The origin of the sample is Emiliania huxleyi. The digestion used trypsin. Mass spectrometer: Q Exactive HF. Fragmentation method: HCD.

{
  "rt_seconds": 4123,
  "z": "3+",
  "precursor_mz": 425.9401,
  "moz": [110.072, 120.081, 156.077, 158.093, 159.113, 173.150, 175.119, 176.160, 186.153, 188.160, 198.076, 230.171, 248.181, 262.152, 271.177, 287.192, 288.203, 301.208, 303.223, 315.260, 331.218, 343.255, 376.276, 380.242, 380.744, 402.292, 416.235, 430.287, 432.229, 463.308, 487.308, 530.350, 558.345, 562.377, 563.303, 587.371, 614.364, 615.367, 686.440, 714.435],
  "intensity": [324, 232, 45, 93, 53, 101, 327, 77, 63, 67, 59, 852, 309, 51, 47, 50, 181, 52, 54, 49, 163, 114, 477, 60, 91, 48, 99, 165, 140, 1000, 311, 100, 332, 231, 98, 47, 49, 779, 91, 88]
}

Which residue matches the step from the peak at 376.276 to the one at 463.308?
Difference 87.032, in line with serine (S) (residue mass 87.032).

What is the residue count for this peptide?
Residue count: 9.

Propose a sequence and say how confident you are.
(tmt)-TVGAGVVSK(tmt)
How sure: very high

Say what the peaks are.
  230.171 whole tag
  303.223 a1
  331.218 b1
  376.276 y1
  402.292 a2
  430.287 b2
  463.308 y2
  487.308 b3
  530.350 a4
  558.345 b4
  562.377 y3
  587.371 a5
  615.367 b5
  686.440 a6
  714.435 b6

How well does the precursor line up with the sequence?
The m/z calculates to 425.9394, so the error is +1.6 ppm.

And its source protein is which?
Elongation factor Tu, chloroplastic (tufA, Q4G342), residues 396 to 404.

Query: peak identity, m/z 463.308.
It is y2 at m/z 463.308: the last 2 residues (SK), charge 1+.

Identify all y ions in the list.
y1, y2 and y3.